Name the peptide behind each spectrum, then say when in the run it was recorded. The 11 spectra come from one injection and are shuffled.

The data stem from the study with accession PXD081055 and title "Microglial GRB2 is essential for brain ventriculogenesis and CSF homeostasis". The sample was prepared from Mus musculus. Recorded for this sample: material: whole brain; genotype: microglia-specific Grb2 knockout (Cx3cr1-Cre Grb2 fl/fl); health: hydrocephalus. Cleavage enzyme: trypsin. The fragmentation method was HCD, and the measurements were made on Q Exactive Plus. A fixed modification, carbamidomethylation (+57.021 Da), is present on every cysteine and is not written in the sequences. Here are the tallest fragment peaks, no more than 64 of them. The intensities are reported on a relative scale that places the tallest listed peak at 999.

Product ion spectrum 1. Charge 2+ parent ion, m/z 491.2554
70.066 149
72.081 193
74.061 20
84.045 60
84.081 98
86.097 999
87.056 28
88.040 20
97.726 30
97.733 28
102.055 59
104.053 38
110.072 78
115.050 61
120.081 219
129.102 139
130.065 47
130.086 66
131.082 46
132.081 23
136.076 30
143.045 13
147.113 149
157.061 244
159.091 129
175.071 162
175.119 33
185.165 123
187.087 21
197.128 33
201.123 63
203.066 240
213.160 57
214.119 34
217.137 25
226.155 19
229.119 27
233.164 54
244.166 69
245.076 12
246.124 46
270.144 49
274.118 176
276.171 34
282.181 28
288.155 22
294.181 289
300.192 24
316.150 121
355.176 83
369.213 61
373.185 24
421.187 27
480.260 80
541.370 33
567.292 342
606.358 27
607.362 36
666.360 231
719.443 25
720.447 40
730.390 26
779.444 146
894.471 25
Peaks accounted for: imm. V 72.08; imm. K-NH3 84.08; imm. L/I 86.10; imm. D 88.04; imm. F 120.08; y1-H2O 129.10; y1-NH3 130.09; y1 147.11; imm. W 159.09; a2 175.07; internal LV-CO 185.17; internal DL-CO 201.12; b2 203.07; internal LV 213.16; internal DL 229.12; internal SW-CO 246.12; internal SW 274.12; y2-H2O 276.17; internal LVS-H2O 282.18; a3 288.16; y2 294.18; internal LVS 300.19; b3 316.15; internal VSW-H2O 355.18; internal VSW 373.19; internal SWF 421.19; y3 480.26; y4 567.29; y5 666.36; y6 779.44; y7 894.47
Peptide: SDLVSWFK (almost certain)
RT (min): 113.5

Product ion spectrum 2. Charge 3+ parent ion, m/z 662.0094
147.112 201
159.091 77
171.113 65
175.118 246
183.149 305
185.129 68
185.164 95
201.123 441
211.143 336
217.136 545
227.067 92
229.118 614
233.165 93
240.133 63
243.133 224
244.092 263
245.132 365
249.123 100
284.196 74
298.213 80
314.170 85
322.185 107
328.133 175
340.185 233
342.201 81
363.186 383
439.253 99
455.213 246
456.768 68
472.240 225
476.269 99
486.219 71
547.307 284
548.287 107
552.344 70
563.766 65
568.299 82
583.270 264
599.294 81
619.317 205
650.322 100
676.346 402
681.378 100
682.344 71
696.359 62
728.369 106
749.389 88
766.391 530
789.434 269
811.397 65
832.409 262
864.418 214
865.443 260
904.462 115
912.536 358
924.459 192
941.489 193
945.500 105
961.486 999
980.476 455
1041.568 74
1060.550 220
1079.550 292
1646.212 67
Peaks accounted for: y1 147.11; a2 201.12; b2 229.12; internal LEA 314.17; internal ELP 340.19; b3 342.20; y3 363.19; b4 439.25; internal PLED 455.21; y9-H2O^2 472.24; y4 476.27; internal LEDQ 486.22; y5 547.31; b5 552.34; internal PLEDQ 583.27; y6 676.35; b6 681.38; y7 789.43; y8 904.46; b8 924.46; y9 961.49; y10 1060.55
Peptide: VELPLEDQVGDLEALSEK (almost certain)
RT (min): 140.6

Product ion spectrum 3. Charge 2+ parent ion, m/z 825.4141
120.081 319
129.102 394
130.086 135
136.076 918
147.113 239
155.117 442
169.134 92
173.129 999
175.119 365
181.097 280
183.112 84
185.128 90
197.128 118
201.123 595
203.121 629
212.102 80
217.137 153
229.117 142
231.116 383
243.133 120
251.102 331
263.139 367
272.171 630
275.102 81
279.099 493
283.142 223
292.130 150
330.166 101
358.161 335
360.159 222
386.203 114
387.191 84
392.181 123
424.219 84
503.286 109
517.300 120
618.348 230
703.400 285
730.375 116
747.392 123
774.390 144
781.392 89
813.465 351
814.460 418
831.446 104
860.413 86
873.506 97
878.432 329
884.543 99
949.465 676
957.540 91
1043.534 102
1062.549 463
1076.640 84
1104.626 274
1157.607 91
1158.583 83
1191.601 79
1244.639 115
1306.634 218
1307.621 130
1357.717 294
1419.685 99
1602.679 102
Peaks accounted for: y1-H2O 129.10; y1-NH3 130.09; y1 147.11; a2 203.12; b2 231.12; internal LDE 358.16; internal MLD 360.16; y3-H2O 386.20; y3-NH3 387.19; y4 517.30; y5 618.35; y6-NH3 730.38; y6 747.39; y7-H2O 860.41; y7 878.43; y8 949.47; y9 1062.55; y10 1191.60; y11 1306.63; y12 1419.69
Peptide: VMLDELAMETLQEK (almost certain)
RT (min): 132.4

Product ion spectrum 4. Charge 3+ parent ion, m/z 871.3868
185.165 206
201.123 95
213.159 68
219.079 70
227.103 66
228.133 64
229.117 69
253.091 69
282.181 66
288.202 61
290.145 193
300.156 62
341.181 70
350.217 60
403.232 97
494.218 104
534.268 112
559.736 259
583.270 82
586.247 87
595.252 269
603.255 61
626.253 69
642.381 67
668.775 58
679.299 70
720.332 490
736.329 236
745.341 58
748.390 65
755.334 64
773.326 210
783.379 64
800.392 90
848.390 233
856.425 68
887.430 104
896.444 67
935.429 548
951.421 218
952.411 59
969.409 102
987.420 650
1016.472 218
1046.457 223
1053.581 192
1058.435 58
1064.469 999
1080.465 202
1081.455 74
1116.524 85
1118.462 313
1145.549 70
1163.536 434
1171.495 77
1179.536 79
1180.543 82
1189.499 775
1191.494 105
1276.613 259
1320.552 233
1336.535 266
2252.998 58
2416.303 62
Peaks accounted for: internal LV-CO 185.17; internal VE-CO 201.12; internal LV 213.16; internal AM[+15.9949] 219.08; internal VE 229.12; internal HD 253.09; y2 290.15; y3 403.23; b8^2 494.22; y4 534.27; b9^2 559.74; b10-H2O^2 586.25; b10^2 595.25; b5 626.25; b11^2 668.78; y6 720.33; b6 773.33; y7 848.39; y8 935.43; b8-H2O 969.41; b8 987.42; y9-H2O 1046.46; y9 1064.47; b9 1118.46; y10 1163.54; b10-H2O 1171.50; b10 1189.50; y11 1276.61; b11 1336.54
Peptide: ELHDMFVDMAM[+15.9949]LVESQGEMIDR (almost certain)
RT (min): 161.8

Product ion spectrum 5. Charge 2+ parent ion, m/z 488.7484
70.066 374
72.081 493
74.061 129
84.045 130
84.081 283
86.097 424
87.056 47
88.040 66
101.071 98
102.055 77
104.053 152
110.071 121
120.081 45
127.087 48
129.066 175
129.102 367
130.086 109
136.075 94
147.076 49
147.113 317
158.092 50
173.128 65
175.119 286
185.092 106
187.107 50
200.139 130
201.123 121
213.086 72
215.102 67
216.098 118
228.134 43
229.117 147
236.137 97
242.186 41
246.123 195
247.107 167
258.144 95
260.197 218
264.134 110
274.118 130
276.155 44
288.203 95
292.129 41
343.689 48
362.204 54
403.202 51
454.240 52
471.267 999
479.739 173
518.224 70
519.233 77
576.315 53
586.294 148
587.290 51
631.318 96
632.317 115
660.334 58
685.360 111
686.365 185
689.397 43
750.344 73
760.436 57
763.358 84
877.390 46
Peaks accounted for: imm. P 70.07; imm. V 72.08; imm. Q-NH3 84.05; imm. D 88.04; a1 101.07; imm. Y 136.08; y1-NH3 158.09; y1 175.12; y4^2 236.14; a2 264.13; b2-H2O 274.12; b2 292.13; y4-NH3 454.24; y4 471.27; p-H2O^2 479.74; y5 586.29; y6 685.36
Peptide: QYVDPAQR (almost certain)
RT (min): 25.7

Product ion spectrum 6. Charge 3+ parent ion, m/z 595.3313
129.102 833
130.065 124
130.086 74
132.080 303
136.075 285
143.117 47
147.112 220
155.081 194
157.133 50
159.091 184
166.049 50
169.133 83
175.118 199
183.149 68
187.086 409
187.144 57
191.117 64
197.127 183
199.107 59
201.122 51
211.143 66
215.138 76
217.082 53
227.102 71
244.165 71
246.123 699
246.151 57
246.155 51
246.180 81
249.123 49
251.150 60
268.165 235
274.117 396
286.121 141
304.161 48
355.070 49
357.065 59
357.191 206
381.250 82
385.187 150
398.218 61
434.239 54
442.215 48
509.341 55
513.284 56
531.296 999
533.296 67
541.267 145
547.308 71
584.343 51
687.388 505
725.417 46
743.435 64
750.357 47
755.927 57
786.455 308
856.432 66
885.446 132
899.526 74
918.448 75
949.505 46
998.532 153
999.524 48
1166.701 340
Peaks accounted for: y1-H2O 129.10; y1-NH3 130.09; y1 147.11; internal PG 155.08; imm. W 159.09; internal VP-CO 169.13; internal VP 197.13; internal DT 217.08; a2 246.12; y2 246.18; internal PGL 268.17; b2 274.12; internal PGM 286.12; internal PGLL 381.25; internal VPGM 385.19; y4 434.24; y5 531.30; y7 687.39; y15^2 755.93; y8 786.46; b8 885.45; y9 899.53; b9 998.53; y12 1166.70
Peptide: SWDTKPGLLVGVPGMVK (almost certain)
RT (min): 119.6

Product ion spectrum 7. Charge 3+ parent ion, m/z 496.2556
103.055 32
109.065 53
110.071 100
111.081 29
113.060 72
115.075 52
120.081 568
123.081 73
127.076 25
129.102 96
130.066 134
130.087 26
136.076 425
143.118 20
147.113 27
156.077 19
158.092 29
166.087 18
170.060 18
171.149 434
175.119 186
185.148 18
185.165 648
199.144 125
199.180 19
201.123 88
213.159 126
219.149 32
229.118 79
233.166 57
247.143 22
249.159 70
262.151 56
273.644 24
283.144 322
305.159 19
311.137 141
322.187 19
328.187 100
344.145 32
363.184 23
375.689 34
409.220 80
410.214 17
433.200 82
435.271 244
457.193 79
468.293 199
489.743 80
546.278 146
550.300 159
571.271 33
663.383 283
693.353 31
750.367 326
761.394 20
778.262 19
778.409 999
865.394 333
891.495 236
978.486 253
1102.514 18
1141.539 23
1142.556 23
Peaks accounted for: imm. H 110.07; imm. F 120.08; imm. Y 136.08; y1-NH3 158.09; a2 171.15; y1 175.12; b2 199.14; internal LD-CO 201.12; internal VF-CO 219.15; internal LD 229.12; internal VF 247.14; y2 262.15; y4^2 273.64; internal FY-CO 283.14; internal FY 311.14; y6^2 375.69; y3 409.22; y7^2 433.20; y8^2 489.74; y4 546.28; y9^2 571.27; y5 693.35; y6 750.37; y7 865.39; y8 978.49; y9 1141.54
Peptide: VVFYLDGFHFSR (almost certain)
Another precursor seems to contribute: VLDLDLFR (2+), giving b2 213.16; y2 322.19; b3 328.19; y3 435.27; y4 550.30; y5 663.38; y6 778.41; y7 891.50
RT (min): 129.6

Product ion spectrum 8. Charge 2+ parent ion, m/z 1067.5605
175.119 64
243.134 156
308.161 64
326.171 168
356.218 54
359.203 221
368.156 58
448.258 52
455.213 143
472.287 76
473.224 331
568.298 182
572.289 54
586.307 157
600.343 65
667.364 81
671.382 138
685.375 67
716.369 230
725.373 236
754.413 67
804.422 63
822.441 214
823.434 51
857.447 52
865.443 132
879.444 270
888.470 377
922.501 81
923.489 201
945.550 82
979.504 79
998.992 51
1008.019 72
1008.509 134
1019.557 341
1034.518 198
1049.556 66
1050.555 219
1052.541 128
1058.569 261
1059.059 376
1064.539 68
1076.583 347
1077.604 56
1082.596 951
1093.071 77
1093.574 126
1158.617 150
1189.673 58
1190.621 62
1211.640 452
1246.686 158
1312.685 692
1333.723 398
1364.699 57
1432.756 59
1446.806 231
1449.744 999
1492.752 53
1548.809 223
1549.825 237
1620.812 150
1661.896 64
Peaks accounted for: y1 175.12; internal IE 243.13; b3-H2O 326.17; internal IEL 356.22; y3 359.20; internal HTE 368.16; b4-H2O 455.21; y4 472.29; b4 473.22; b5-H2O 568.30; b5 586.31; y5 600.34; b6-H2O 667.36; y6 671.38; b6 685.38; y13-H2O^2 716.37; y13^2 725.37; b7-H2O 804.42; b7 822.44; b16^2 888.47; b8 923.49; b9-H2O 1034.52; p-NH3^2 1059.06; y10 1082.60; y11 1211.64; y12 1312.69; y13 1449.74; y14 1548.81; y14 isotope 1549.83; y15 1661.90
Peptide: ETIELVHTEPTNVAQLPSR (almost certain)
RT (min): 88.9

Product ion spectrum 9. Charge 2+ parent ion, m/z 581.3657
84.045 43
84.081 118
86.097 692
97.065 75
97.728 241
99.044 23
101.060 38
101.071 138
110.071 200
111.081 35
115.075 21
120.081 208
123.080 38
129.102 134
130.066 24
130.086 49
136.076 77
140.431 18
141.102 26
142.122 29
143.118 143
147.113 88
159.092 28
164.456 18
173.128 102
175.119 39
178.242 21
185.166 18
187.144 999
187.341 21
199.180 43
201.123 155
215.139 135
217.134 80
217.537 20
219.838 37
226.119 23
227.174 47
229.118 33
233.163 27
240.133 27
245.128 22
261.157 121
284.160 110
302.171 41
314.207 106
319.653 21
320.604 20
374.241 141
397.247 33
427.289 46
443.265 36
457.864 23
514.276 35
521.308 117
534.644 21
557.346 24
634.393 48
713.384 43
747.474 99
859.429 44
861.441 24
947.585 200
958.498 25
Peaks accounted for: imm. K-NH3 84.08; imm. L/I 86.10; imm. F 120.08; y1-H2O 129.10; y1-NH3 130.09; y1 147.11; internal IS-CO 173.13; a2 187.14; internal II-CO 199.18; internal IS 201.12; b2 215.14; internal II 227.17; y2 261.16; b3-H2O 284.16; b3 302.17; internal ISI 314.21; y3 374.24; b4-H2O 397.25; internal ISII 427.29; y4 521.31; y5 634.39; y6 747.47; y8 947.59
Peptide: TISIILFLNK (almost certain)
RT (min): 148.6

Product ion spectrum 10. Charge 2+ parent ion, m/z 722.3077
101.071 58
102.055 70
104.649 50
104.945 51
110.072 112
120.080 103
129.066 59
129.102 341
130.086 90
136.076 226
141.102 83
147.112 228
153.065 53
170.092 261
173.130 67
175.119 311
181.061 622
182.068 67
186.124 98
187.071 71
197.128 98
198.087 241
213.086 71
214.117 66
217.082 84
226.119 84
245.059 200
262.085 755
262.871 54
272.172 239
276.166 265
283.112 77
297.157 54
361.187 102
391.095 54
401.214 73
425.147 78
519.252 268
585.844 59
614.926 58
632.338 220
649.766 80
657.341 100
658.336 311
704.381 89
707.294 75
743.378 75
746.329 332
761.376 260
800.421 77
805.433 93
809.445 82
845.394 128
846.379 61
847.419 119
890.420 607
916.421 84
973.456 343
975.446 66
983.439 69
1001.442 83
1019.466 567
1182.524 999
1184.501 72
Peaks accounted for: imm. E 102.06; imm. Y 136.08; y1 175.12; b2-CH4SO 198.09; b2-NH3 245.06; b2 262.09; y2 276.17; b3 425.15; y4 519.25; y5 632.34; y6 761.38; y7 890.42; y8-H2O 1001.44; y8 1019.47; y9 1182.52
Peptide: NM[+15.9949]YEEEINETR (almost certain)
RT (min): 39.7

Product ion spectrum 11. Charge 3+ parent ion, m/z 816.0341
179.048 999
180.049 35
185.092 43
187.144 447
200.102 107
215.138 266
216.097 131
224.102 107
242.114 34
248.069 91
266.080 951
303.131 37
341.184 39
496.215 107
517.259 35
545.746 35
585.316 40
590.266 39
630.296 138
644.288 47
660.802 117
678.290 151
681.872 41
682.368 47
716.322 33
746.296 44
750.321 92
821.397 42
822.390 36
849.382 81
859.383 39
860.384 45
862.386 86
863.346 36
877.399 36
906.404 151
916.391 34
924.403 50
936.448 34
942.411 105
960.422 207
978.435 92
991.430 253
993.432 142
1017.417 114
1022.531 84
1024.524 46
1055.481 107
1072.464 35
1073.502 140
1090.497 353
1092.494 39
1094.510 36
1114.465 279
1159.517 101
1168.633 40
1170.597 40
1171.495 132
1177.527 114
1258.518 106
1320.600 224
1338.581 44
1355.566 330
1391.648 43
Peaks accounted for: y1 179.05; y1 isotope 180.05; internal PS 185.09; a2 187.14; b2 215.14; internal SQ 216.10; internal PSG-H2O 224.10; internal PSG 242.11; y2-H2O 248.07; y2 266.08; internal SQS 303.13; b5 517.26; y13^2 678.29; b9-H2O 859.38; y7 863.35; b9 877.40; b10-H2O 960.42; b10 978.44; y9 1017.42; b11-H2O 1073.50; y10 1114.47; y11 1171.50; y12 1258.52; y13 1355.57
Peptide: TLSQSSESGTLPSGPPGHTMEVSC (almost certain)
RT (min): 77.1